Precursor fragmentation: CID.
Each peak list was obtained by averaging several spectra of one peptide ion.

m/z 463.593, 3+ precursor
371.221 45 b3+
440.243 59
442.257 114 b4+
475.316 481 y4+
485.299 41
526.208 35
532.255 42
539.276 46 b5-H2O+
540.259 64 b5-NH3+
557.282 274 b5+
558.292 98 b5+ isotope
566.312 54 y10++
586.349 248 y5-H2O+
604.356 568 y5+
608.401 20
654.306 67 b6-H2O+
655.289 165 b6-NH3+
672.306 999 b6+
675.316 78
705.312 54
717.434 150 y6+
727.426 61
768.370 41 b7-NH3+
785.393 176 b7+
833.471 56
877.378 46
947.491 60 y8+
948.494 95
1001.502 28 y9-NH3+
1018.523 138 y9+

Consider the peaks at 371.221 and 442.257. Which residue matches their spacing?
Peak-to-peak difference 71.036; matches alanine (A), residue mass 71.037.

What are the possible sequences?
KELADDIESLKK
Match probability: 0.99

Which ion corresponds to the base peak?
m/z: 672.306 | Ion: b6+ | Description: the first 6 residues (KELADD), charge 1+